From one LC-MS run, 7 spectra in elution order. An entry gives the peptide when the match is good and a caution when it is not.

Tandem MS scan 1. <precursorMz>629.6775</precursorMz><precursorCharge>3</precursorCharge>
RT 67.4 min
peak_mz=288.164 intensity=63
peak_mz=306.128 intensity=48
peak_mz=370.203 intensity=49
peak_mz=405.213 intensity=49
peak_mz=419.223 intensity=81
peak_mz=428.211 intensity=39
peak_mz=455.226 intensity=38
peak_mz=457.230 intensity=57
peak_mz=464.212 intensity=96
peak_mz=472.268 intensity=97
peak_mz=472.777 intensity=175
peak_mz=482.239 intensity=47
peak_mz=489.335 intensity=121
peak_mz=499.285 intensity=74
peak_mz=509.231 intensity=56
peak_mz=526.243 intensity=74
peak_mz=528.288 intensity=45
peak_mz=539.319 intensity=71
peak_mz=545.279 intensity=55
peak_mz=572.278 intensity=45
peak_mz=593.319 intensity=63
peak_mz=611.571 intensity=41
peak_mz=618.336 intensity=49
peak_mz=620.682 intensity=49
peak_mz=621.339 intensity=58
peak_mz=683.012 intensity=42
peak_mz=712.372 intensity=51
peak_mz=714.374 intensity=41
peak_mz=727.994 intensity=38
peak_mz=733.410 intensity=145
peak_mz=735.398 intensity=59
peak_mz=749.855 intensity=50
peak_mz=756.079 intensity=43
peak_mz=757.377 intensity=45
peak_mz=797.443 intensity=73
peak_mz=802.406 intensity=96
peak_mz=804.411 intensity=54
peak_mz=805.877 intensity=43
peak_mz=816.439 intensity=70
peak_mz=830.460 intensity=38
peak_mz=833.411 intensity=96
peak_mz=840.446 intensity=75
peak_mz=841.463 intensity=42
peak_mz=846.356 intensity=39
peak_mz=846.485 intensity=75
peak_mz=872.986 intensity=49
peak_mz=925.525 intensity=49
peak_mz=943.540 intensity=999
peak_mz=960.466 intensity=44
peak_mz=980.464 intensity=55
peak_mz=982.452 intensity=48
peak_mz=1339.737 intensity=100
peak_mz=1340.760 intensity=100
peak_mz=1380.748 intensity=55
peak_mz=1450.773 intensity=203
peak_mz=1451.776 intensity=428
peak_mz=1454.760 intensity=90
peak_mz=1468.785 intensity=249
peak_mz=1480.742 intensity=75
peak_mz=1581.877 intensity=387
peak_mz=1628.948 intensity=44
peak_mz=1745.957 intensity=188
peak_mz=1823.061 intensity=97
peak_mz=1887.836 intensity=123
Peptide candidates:
1. AAYLQET[Dehydrated]GKPLDETLKK | low
2. AAYLQE[Dehydrated]TGKPLDETLKK | low
Fragment matches, assuming the first:
- 405.213: int. YLQ
- 419.223: b4
- 472.268: y8²⁺
- 489.335: y4
- 733.410: y6
- 846.485: y7
- 872.986: y15²⁺
- 925.525: y8-H2O
- 943.540: y8
- 1340.760: y12
- 1450.773: y13-H2O
- 1451.776: y13-NH3
- 1468.785: y13
- 1581.877: y14

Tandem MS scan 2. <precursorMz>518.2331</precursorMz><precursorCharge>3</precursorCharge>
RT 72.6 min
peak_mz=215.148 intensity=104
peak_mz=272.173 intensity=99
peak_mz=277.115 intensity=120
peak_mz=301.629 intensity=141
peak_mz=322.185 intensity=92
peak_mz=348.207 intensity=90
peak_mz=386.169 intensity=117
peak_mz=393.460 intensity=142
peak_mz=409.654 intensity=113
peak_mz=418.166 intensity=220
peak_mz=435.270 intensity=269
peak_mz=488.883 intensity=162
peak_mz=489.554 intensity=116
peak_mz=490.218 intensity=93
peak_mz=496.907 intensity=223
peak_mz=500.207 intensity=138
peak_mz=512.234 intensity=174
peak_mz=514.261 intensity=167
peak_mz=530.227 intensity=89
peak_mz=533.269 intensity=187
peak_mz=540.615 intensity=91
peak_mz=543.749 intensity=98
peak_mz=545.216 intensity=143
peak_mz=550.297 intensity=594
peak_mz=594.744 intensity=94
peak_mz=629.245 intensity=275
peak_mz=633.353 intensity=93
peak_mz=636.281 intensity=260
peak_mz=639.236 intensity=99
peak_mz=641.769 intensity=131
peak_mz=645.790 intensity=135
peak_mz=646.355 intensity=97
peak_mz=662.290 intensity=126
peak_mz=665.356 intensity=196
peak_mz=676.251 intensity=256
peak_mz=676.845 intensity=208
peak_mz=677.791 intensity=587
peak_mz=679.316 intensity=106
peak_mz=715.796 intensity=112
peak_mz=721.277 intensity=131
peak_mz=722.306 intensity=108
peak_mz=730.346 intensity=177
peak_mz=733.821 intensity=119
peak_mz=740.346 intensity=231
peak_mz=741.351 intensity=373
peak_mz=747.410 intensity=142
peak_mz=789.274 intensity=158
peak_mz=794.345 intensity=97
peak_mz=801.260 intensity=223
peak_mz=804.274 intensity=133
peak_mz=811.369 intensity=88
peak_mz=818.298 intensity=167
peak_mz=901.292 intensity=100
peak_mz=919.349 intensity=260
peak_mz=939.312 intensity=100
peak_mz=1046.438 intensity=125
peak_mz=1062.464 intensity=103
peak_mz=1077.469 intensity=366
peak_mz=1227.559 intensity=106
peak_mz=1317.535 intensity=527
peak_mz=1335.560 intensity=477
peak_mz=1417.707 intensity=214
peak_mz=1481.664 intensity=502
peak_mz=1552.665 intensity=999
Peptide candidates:
1. AKFEELNM[Oxidation]DLFR with an aluminium ion in place of three protons (+23.958 Da) (unlocalised) | high
Fragment matches:
- 322.185: y2
- 435.270: y3
- 496.907: parent-CH4SO³⁺
- 512.234: parent-H2O³⁺
- 530.227: y8-H2O²⁺
- 533.269: y4-NH3
- 550.297: y4
- 594.744: y9-H2O²⁺
- 629.245: b5
- 679.316: y5-H2O
- 741.351: y11²⁺
- 794.345: y6-NH3
- 811.369: y6
- 1077.469: y8
- 1335.560: y10-H2O
- 1481.664: y11

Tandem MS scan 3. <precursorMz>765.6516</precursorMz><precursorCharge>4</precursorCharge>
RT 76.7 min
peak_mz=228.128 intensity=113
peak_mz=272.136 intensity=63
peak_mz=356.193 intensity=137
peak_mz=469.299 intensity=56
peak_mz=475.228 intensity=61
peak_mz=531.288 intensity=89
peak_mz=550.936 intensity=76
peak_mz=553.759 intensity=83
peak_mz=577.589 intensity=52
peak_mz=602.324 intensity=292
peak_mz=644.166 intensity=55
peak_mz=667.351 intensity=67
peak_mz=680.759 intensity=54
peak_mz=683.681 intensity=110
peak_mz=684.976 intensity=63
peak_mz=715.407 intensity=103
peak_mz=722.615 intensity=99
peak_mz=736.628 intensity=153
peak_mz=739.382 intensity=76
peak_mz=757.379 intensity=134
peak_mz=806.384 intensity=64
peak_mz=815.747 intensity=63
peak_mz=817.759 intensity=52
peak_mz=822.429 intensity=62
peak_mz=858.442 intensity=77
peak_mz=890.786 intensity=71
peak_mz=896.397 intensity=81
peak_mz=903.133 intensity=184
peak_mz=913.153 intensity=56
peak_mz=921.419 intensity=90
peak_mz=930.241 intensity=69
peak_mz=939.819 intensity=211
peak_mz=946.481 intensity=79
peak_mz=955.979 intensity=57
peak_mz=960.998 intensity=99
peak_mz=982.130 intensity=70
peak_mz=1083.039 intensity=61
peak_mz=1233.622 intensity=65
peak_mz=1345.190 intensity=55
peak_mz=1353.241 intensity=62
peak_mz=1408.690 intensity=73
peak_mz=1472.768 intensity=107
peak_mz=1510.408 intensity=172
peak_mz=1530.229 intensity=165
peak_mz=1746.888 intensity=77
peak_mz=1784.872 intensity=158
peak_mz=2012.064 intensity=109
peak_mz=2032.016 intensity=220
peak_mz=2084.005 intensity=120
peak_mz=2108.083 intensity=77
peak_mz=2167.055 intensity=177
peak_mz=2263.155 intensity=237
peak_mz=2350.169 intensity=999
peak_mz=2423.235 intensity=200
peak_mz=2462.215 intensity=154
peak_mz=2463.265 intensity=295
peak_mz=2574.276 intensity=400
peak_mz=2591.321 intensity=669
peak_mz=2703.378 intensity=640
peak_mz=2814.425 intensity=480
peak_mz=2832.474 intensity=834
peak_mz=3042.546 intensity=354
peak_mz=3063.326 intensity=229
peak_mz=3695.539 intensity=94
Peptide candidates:
1. VQQLQISVDQHGD[Dehydrated]NLKNTKSEIAELNR | very low
2. VQQLQISVDQHGDNLKNT[Dehydrated]KSEIAELNR | very low
3. VQQLQISVDQHGDNLKNTKSE[Dehydrated]IAELNR | very low
4. VQQLQISVDQHGDNLKNTKS[Dehydrated]EIAELNR | very low
Fragment matches, assuming the first:
- 272.136: y2-NH3
- 356.193: b3
- 531.288: y4
- 602.324: y5
- 667.351: b12²⁺
- 683.681: y18³⁺
- 715.407: y6
- 739.382: b20³⁺
- 960.998: y17²⁺
- 2032.016: y18-NH3
- 2263.155: y20
- 2350.169: y21
- 2463.265: y22
- 2574.276: y23-NH3
- 2591.321: y23
- 2814.425: y25-H2O
- 2832.474: y25

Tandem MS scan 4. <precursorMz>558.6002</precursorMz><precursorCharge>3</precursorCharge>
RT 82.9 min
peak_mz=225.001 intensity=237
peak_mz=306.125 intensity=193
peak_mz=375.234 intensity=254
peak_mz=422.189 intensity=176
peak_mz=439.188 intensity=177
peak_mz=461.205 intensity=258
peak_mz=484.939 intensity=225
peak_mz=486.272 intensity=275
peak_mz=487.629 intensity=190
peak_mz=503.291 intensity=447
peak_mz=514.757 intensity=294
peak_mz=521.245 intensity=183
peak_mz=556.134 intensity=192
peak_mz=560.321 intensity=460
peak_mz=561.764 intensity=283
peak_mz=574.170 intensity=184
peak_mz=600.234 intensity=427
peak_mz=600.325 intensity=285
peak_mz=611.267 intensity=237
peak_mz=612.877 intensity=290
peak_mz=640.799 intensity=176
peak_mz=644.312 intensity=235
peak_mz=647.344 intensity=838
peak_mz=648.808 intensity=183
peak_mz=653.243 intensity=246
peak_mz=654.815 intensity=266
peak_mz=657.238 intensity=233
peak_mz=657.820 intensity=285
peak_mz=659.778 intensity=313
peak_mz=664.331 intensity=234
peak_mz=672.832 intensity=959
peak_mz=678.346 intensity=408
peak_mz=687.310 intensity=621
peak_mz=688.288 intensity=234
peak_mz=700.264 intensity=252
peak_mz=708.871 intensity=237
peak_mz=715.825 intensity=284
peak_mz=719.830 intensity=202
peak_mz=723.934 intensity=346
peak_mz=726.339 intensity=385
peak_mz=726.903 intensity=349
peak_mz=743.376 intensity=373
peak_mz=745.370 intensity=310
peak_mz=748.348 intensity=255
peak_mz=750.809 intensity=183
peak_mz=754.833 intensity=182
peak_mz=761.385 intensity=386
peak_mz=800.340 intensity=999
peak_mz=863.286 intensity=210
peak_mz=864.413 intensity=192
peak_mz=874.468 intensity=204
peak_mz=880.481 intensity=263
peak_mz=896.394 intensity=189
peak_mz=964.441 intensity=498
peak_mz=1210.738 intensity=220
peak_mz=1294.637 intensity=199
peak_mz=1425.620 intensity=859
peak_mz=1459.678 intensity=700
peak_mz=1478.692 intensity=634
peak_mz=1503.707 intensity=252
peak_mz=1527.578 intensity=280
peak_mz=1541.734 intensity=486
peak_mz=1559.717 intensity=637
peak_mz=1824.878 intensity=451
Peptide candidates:
1. ISEGFELLNSGQSIR with an aluminium ion in place of three protons (+23.958 Da); the site is not settled | high
Fragment matches:
- 375.234: y3
- 486.272: y4-NH3
- 503.291: y4
- 560.321: y5
- 644.312: y11²⁺
- 647.344: y6
- 672.832: y12²⁺
- 743.376: y7-H2O
- 761.385: y7
- 800.340: b7
- 874.468: y8

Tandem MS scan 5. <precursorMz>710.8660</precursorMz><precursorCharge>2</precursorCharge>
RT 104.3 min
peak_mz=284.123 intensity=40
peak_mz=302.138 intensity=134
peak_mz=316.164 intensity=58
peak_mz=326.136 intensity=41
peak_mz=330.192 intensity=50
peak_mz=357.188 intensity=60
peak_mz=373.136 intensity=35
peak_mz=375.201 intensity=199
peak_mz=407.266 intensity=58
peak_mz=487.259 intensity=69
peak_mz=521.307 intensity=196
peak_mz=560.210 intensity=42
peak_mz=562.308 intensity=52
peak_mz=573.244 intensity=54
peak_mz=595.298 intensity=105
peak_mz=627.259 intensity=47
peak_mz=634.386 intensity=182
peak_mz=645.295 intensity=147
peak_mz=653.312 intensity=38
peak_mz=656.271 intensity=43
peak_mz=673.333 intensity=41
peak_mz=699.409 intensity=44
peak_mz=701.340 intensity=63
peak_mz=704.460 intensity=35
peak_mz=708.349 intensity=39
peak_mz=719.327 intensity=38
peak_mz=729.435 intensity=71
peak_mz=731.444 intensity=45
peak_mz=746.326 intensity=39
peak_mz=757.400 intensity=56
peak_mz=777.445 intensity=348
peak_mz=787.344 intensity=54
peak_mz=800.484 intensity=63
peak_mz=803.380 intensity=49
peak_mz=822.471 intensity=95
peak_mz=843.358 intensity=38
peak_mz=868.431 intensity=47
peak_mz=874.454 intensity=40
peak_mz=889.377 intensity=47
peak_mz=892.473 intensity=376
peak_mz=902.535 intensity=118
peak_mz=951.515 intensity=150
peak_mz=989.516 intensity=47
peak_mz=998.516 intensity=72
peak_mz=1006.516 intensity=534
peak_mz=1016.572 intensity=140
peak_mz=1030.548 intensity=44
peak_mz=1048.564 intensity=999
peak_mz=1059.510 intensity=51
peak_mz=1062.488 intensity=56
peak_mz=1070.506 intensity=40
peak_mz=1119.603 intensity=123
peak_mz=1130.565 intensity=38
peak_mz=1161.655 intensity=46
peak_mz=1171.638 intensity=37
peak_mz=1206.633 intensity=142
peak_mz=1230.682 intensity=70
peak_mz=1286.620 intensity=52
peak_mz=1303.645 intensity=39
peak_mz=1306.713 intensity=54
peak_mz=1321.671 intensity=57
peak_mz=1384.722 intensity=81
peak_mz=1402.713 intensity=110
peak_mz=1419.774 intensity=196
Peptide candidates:
1. VDSLNDE[Methyl]INFLK | high
Fragment matches:
- 284.123: b3-H2O
- 302.138: b3
- 373.136: int. NDE[Methyl]
- 375.201: int. INF
- 407.266: y3
- 521.307: y4
- 595.298: y10-NH3²⁺
- 627.259: b6-NH3
- 634.386: y5
- 777.445: y6
- 787.344: b7
- 874.454: y7-H2O
- 892.473: y7
- 1006.516: y8
- 1119.603: y9
- 1206.633: y10
- 1303.645: y11-H2O
- 1321.671: y11

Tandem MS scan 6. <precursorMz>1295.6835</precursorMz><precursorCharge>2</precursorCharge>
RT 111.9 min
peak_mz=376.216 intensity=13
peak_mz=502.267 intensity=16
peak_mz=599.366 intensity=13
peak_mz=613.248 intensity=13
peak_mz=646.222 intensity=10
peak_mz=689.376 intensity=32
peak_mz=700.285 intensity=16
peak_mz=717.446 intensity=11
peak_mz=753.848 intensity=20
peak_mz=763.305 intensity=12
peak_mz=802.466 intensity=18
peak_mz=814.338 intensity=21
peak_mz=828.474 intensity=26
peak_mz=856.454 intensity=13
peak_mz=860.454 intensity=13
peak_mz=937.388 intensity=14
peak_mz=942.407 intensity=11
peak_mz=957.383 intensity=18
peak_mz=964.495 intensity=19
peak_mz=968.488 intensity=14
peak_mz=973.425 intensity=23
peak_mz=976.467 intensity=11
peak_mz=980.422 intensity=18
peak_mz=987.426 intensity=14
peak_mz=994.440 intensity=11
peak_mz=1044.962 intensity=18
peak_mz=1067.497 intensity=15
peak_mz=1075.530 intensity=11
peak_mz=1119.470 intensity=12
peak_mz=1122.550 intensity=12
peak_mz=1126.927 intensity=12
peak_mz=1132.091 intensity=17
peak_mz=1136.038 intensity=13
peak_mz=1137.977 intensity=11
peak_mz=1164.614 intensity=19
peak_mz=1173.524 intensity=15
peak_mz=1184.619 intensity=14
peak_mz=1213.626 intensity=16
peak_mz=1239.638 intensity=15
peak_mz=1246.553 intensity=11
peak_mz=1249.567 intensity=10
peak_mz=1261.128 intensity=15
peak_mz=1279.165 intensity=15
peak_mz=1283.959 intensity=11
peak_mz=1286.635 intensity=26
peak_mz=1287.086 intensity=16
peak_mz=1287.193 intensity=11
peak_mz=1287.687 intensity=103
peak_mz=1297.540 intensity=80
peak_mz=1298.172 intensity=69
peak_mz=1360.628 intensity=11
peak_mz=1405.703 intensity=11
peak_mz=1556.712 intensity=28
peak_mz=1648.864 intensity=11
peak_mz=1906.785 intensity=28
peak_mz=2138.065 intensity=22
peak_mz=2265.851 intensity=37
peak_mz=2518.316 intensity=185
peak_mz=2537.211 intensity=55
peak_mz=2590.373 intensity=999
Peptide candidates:
1. IITITGTQDQIQNAQYLLQN[Deamidated]SVK | low
2. IITITGTQDQIQNAQYLLQ[Deamidated]NSVK | very low
Fragment matches, assuming the first:
- 599.366: b6
- 689.376: y6
- 802.466: y7
- 828.474: b8
- 1075.530: y19²⁺
- 1164.614: y10

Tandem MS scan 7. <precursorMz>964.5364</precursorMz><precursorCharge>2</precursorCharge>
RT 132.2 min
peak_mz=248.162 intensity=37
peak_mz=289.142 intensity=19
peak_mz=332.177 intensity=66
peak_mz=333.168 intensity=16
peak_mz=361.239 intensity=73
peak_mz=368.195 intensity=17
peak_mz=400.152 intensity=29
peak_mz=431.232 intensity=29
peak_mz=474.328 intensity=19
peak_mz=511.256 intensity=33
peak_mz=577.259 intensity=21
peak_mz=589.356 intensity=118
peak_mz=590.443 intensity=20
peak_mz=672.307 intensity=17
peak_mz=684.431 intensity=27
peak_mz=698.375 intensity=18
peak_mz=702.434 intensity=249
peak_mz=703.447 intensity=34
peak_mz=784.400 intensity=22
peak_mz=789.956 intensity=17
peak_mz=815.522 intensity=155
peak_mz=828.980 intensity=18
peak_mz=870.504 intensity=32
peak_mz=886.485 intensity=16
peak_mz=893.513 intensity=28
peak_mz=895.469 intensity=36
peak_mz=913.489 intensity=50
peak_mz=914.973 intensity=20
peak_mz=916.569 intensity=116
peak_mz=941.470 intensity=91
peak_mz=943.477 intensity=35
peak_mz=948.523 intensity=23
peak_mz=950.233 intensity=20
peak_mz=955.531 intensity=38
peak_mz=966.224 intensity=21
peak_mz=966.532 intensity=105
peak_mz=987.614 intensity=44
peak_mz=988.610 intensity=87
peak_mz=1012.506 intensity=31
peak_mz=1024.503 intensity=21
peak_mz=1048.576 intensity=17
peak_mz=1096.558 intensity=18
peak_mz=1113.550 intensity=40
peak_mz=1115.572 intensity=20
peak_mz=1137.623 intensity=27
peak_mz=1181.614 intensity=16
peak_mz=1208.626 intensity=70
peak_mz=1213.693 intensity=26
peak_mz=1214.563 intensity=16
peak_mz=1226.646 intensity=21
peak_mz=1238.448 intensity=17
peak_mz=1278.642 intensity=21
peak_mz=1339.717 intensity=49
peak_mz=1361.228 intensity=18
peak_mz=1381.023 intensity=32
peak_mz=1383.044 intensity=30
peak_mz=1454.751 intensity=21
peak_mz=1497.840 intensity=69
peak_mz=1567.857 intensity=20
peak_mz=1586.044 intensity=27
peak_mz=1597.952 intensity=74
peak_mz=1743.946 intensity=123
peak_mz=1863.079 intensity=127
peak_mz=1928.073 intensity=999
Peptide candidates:
1. AIM[Oxidation]VKGVD[Dehydrated]EATIIDILTK | low
2. AIM[Oxidation]VKGVDE[Dehydrated]ATIIDILTK | low
Fragment matches, assuming the first:
- 248.162: y2
- 361.239: y3
- 431.232: b4
- 474.328: y4
- 589.356: y5
- 684.431: y6-H2O
- 702.434: y6
- 789.956: y15-H2O²⁺
- 815.522: y7
- 916.569: y8
- 941.470: b9
- 955.531: parent-H2O²⁺
- 987.614: y9
- 1012.506: b10
- 1113.550: b11
- 1208.626: b12-H2O
- 1226.646: b12
- 1339.717: b13
- 1454.751: b14
- 1497.840: y14
- 1567.857: b15
- 1743.946: y16
- 1928.073: parent

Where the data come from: The sample was prepared from Homo sapiens. The study examines protein persulfidation and total proteome changes in esophageal epithelium across healthy squamous, reflux-exposed (GERD) and metaplastic (Barrett's esophagus) tissue from patients. Experimental models altering hydrogen sulfide levels are also used. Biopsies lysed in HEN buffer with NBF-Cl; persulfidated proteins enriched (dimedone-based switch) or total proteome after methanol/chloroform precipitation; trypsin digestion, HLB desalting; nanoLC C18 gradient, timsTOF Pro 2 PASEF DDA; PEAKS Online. Digestion enzyme: trypsin. The peptides were measured on timsTOF Pro 2.